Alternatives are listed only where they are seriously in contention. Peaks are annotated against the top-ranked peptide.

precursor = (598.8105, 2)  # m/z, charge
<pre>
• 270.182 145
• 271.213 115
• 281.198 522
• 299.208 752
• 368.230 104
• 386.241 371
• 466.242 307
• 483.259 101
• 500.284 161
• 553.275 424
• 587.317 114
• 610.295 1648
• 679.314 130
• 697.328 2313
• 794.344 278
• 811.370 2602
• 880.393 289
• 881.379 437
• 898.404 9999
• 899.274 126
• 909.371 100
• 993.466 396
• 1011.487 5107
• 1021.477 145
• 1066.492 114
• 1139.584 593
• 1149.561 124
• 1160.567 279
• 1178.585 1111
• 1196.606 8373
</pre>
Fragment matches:
271.213  a3+
281.198  b3-H2O+
299.208  b3+
368.230  b4-H2O+
386.241  b4+
466.242  y4+
483.259  b5-NH3+
500.284  b5+
553.275  y5+
587.317  b6+
610.295  y6+
679.314  y7-H2O+
697.328  y7+
794.344  y8-NH3+
811.370  y8+
880.393  y9-H2O+
881.379  y9-NH3+
898.404  y9+
1011.487  y10+
1139.584  y11+
1196.606  precursor+
Sequence: GKISNSGSGYAR (0.99)
PTMs: none
Chemical formula: C49H81N17O18
Theoretical neutral mass: 1195.5945 Da
Mass error: +9.9 ppm
Cleavages seen: 8 of 11
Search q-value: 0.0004
Observed mass: 1195.606 Da
Residues whose order the peaks leave open: G9-R12

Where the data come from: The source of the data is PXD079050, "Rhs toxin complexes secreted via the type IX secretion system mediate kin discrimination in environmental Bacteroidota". organism=Chryseobacterium nematophagum. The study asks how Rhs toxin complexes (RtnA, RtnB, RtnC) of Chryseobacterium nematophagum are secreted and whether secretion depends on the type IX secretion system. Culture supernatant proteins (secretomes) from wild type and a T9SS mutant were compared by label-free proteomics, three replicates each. Sample conditions: material: culture supernatant (secreted proteins); genotype: wild type; time: overnight culture; extract: TCA precipitation. Proteolysis was carried out with trypsin. Analysis was carried out on timsTOF HT.